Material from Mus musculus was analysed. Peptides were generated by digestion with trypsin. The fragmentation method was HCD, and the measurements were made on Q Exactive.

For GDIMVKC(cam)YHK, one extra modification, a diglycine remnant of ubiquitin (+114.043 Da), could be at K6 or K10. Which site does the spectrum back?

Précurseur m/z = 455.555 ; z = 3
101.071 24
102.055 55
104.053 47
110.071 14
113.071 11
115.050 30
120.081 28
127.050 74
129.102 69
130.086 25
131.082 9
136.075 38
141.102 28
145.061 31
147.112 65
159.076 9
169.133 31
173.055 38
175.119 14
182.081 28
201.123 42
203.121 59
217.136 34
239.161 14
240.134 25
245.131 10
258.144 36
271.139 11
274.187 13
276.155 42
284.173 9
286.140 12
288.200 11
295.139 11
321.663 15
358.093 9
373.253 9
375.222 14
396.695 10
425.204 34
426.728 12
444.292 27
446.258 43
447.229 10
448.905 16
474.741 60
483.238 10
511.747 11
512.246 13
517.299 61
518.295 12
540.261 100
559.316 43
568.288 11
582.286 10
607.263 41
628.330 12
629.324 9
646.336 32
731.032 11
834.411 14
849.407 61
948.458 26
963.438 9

The modification is located at K6, i.e. GDIMVK(gg)C(cam)YHK. The modification must be on K6, not on K10, to fit y1 at 147.112, y3 at 447.229 and y4 at 607.263.

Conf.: 99%
Assignments: 104.053 is immonium M, 110.071 is immonium H, 129.102 is y1-H2O, 130.086 is y1-NH3, 136.075 is immonium Y, 145.061 is a2, 147.112 is y1, 173.055 is b2, 258.144 is a3, 284.173 is y2, 286.140 is b3, 425.204 is y5 2+, 447.229 is y3, 474.741 is y6 2+, 540.261 is y7 2+, 607.263 is y4, 849.407 is y5, 948.458 is y6